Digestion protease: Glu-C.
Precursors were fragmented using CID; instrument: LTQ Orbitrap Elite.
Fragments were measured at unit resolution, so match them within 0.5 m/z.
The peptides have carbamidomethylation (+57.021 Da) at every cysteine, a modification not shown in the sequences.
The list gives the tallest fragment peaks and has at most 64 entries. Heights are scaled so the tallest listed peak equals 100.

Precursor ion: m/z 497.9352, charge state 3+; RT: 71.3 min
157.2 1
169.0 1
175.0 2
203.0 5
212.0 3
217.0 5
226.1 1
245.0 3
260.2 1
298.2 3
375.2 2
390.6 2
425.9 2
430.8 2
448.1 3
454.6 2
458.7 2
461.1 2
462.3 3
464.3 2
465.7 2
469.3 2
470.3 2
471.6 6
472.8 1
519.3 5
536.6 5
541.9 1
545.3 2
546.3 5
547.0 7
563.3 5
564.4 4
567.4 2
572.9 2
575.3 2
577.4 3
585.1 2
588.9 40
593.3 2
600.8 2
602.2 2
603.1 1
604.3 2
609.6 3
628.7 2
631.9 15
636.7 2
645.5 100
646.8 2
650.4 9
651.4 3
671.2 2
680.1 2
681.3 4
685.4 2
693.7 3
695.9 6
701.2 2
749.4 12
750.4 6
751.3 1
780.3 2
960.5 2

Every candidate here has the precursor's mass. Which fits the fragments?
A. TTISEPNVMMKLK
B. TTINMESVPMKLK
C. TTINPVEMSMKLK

A, namely TTISEPNVMMKLK. Match counts for b and y ions: 11 for A, 6 for B and 6 for C.

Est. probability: 99%
What each peak is: 519.3 (y(4)); 650.4 (y(5)); 749.4 (y(6)); 588.9 (y(10)++); 645.5 (y(11)++); 695.9 (y(12)++); 203.0 (b(2)); 298.2 (b(3)-H2O); 175.0 (a(2)); 651.4 (y(5) M+1); 750.4 (y(6) M+1)